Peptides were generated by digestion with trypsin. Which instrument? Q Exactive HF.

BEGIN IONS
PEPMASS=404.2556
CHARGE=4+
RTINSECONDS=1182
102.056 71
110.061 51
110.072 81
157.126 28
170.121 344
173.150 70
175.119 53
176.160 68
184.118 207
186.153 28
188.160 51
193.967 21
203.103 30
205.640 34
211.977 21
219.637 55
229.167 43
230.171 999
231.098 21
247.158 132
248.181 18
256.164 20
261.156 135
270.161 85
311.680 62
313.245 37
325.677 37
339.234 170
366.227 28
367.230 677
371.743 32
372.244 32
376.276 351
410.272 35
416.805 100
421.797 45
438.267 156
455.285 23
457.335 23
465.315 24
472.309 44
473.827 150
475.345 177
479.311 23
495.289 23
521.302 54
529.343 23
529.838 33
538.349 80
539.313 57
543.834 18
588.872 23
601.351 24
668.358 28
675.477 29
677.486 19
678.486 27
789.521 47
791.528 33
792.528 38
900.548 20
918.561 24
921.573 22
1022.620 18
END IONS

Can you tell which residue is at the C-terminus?
K = lysine.

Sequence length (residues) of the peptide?
Number of residues: 8.

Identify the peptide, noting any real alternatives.
[TMT6plex]-HATENK[TMT6plex]VK[TMT6plex]
Confidence: near certain

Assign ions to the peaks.
* 376.28 = y1
* 475.35 = y2
* 416.81 = y3^2
* 473.83 = y4^2
* 538.35 = y5^2
* 588.87 = y6^2
* 367.23 = b1
* 184.12 = b1^2
* 438.27 = b2
* 219.64 = b2^2
* 539.31 = b3
* 270.16 = b3^2
* 668.36 = b4
* 457.34 = y2-H2O
* 465.32 = y4-NH3^2
* 529.34 = y5-H2O^2
* 529.84 = y5-NH3^2
* 521.30 = b3-H2O
* 261.16 = b3-H2O^2
* 325.68 = b4-H2O^2
* 339.23 = a1
* 410.27 = a2
* 203.10 = internal TE-CO
* 231.10 = internal TE
* 472.31 = internal NK[TMT6plex]
* 601.35 = internal ENK[TMT6plex]
* 102.06 = imm. E
* 110.07 = imm. H
* 230.17 = tag ion

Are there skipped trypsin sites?
Missed cleavages: 1; C-terminal to K6.

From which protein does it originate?
Myosin-2 (Myh2, G3UW82), residues 976 to 983 (not unique: other genes encoding it, 7).

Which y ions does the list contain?
y1, y2, y3, y4, y5 and y6.

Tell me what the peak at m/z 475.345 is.
m/z 475.345 is y2: the last 2 residues (VK), charge 1+.